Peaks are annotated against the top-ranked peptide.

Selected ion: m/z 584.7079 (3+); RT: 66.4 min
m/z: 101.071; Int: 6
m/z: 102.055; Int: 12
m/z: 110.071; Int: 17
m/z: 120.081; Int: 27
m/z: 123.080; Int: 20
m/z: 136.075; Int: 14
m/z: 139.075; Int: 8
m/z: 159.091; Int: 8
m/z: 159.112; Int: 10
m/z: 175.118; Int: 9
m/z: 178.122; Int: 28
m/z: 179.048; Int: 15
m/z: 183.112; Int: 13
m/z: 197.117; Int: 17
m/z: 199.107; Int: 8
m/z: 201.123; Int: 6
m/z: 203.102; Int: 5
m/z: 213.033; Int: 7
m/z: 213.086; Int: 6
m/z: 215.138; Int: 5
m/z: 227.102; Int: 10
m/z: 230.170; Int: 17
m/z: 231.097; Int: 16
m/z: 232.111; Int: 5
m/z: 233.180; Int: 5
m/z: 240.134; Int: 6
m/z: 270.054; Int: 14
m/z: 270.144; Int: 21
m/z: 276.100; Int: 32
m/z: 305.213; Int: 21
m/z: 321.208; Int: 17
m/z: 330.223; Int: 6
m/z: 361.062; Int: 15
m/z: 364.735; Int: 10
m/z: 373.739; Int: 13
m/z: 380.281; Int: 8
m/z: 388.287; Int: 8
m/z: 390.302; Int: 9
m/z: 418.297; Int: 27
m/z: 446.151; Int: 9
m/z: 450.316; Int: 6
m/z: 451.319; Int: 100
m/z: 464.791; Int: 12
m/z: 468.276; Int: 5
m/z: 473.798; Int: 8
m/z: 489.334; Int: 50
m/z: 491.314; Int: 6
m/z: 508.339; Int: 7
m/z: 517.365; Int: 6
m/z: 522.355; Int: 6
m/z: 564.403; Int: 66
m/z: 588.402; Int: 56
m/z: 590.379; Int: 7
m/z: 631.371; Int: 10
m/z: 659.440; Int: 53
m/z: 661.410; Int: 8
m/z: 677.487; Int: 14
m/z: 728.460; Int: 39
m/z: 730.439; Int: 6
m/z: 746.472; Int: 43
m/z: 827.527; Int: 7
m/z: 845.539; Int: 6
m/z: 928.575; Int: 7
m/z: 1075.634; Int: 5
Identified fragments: 102.055 (immonium E) | 183.112 (int(VT-H2O)) | 201.123 (int(VT)) | 203.102 (int(TE-CO)) | 213.086 (int(TE-H2O)) | 231.097 (int(TE)) | 305.213 (cleaved tag) | 390.302 (a1) | 418.297 (b1) | 451.319 (y1) | 489.334 (b2) | 564.403 (y2) | 588.402 (b3) | 659.440 (b4) | 677.487 (y3) | 728.460 (b5-H2O) | 746.472 (b5) | 827.527 (b6-H2O) | 845.539 (b6) | 928.575 (b7-H2O) | 1075.634 (b8)
Top candidate: [TMTpro]-LAVASVTEILK[TMTpro] (99%)
Elemental formula: C68[13C]14H144N14[15N]4O22
Theoretical neutral mass: 1751.1054 Da
Precursor mass error: -2.0 ppm
Explained intensity: 54%
Protein match: DnaJ homolog subfamily C member 13 (DNAJC13, O75165)
Residues: 1621-1631
Taxon: Homo sapiens
Measured neutral mass: 1751.102 Da

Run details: Sample organism: Homo sapiens. Recorded for this sample: strain: PC3; fraction: 18. The peptides result from digestion with trypsin. Spectra from Q Exactive, fragmentation method HCD.